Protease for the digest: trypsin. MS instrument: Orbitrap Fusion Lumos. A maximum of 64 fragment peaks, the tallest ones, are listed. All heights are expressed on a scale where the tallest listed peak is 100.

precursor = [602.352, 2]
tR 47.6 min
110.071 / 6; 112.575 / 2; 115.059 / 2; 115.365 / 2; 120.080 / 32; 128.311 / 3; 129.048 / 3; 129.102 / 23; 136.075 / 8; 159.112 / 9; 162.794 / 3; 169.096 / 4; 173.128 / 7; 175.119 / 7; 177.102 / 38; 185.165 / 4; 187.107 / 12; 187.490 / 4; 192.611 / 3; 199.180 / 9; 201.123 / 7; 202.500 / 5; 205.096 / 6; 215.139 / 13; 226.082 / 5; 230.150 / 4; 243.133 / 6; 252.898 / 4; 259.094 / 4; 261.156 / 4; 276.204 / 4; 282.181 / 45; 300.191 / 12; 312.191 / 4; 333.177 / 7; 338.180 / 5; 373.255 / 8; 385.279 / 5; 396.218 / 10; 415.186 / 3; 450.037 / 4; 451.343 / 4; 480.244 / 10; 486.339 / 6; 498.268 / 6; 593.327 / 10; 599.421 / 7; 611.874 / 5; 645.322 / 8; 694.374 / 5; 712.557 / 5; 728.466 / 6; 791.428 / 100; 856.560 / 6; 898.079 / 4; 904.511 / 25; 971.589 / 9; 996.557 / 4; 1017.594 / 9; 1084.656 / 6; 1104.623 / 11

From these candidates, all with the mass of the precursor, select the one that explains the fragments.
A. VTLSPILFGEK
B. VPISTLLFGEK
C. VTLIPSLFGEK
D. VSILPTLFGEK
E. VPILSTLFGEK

Choose D, VSILPTLFGEK. Counting the matched b and y ions gives 5 for A, 4 for B, 5 for C, 11 for D and 5 for E.

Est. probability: 0.99
Marked peaks: [(120.08, "imm. F"), (129.10, "y1-H2O"), (159.11, "a2"), (169.10, "b2-H2O"), (173.13, "int(SI-CO)"), (177.10, "int(FG-CO)"), (187.11, "b2"), (201.12, "int(SI)"), (205.10, "int(FG)"), (215.14, "int(TL)"), (282.18, "b3-H2O"), (300.19, "b3"), (312.19, "int(LPT)"), (333.18, "y3"), (396.22, "y7^2"), (480.24, "y4"), (593.33, "y5"), (645.32, "int(PTLFGE)"), (694.37, "y6"), (791.43, "y7"), (904.51, "y8"), (1017.59, "y9"), (1104.62, "y10")]